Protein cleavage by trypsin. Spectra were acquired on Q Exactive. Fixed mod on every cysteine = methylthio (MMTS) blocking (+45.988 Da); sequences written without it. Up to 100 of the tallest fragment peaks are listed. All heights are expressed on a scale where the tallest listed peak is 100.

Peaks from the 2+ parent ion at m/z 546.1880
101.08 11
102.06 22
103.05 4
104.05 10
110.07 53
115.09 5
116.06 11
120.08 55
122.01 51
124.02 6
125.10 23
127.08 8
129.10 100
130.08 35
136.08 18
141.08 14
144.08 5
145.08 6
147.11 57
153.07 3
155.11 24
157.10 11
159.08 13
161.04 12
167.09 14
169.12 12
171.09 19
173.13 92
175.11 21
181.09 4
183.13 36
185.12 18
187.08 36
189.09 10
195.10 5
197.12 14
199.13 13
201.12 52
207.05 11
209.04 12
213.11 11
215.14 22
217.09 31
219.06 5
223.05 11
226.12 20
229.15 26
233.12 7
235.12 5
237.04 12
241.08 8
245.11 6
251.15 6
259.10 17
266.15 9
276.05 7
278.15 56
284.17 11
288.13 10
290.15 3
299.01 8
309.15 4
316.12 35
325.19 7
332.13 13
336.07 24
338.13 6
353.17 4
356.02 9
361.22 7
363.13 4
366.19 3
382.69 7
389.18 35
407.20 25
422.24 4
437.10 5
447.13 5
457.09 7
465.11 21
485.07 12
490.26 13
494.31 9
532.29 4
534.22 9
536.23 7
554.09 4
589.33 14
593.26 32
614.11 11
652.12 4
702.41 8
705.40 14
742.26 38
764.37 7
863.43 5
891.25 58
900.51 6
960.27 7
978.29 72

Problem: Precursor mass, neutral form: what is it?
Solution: 1090.361 Da [(m/z − 1.00728) × 2].

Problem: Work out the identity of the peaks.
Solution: {"147.11": "y1 +K", "278.15": "y2 +M", "407.20": "y3 +E", "536.23": "y4 +E", "593.26": "y5 +G", "742.26": "y6 +C", "891.25": "y7 +C", "978.29": "y8 +S", "201.12": "b2 +LS", "389.18": "y3-18", "960.27": "y8-18", "173.13": "a2", "316.12": "internal GEE", "356.02": "internal CCG", "465.11": "internal CGEE", "485.07": "internal CCGE", "102.06": "immonium E", "104.05": "immonium M"}

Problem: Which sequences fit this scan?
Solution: LSCCGEEMK
Conf.: 99%

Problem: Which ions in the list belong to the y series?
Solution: y1, y2, y3, y4, y5, y6, y7 and y8.

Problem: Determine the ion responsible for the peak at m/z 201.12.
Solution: The ion observed at m/z 201.12 is b2. It represents the first 2 residues (LS), charge 1+.

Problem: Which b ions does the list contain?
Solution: b2.

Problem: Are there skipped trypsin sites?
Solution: It has none.